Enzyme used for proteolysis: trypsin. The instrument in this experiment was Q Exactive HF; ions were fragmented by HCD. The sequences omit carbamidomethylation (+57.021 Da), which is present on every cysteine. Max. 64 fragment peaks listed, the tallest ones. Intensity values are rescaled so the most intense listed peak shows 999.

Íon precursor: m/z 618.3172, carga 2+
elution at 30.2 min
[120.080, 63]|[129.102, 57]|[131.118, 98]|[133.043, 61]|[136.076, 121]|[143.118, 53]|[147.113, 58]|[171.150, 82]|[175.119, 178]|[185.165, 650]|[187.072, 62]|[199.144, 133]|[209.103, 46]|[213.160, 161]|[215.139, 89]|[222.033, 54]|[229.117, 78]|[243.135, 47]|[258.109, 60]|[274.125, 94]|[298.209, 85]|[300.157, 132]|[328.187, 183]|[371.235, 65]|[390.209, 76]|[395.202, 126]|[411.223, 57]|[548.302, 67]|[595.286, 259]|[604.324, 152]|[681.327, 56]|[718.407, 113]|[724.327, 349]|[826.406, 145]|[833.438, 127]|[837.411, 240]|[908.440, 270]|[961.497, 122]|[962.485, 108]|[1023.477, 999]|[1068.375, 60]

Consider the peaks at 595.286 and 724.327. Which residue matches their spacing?
For a gap of 129.041, the match is glutamate (E), with residue mass 129.043.

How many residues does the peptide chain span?
11 amino acid residues.

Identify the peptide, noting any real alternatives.
VIDALEAEGYR
Assignment confidence: 0.99

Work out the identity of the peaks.
1023.48: y9, 185.17: a2, 724.33: y6, 908.44: y8, 595.29: y5, 837.41: y7, 328.19: b3, 175.12: y1, 213.16: b2, 300.16: int(IDA), 395.20: y3, 136.08: imm Y, 215.14: int(LE-CO), 229.12: int(ID), 187.07: int(DA), 258.11: int(AEG), 243.14: int(LE)

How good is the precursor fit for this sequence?
By calculation the m/z is 618.3170, which means an error of +0.4 ppm.

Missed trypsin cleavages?
No missed cleavages.

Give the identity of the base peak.
What appears at m/z 1023.477 is y9, namely the last 9 residues (DALEAEGYR), charge 1+.